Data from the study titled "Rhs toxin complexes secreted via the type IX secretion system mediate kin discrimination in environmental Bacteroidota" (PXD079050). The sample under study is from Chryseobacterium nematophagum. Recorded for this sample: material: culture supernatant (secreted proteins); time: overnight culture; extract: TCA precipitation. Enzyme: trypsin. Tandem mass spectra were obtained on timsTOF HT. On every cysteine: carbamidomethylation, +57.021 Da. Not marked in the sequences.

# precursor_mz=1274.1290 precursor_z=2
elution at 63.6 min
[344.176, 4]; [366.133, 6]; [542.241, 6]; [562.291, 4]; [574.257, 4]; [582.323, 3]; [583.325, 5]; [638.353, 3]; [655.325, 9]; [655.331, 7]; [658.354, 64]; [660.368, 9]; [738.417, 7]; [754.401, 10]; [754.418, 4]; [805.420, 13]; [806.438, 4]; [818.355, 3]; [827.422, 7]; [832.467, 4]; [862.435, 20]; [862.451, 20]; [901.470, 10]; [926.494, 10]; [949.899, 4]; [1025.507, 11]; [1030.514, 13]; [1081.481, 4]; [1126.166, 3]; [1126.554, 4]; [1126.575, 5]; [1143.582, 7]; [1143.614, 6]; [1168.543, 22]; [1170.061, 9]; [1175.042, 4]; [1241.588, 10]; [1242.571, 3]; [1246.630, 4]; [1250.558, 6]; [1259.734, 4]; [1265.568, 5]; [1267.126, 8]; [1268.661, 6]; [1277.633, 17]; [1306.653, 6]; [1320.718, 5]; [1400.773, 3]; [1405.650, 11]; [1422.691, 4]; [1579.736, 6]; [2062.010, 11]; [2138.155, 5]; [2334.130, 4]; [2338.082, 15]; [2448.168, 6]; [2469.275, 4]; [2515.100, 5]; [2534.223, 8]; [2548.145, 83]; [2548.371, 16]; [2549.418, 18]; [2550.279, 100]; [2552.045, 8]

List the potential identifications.
#1 VLPSEEVFELYDTYGFPGDLTR - 0.99

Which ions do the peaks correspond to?
y6+ 658.354
y8+ 862.435
y7+ 805.420
b9+ 1030.514
y9+ 1025.507
y11+ 1241.588
b7+ 754.401
b8+ 901.470
b10+ 1143.582
b6+ 655.331
y21+ 2448.168
b11+ 1306.653
y10+ 1126.554

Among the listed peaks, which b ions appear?
b6, b7, b8, b9, b10 and b11.

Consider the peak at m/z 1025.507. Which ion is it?
For m/z 1025.507, the assignment is y9+: the last 9 residues (YGFPGDLTR), charge 1+.

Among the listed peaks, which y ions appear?
y6, y7, y8, y9, y10, y11 and y21.

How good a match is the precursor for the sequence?
Taking 1274.1181 as the calculated m/z, the error equals +8.5 ppm.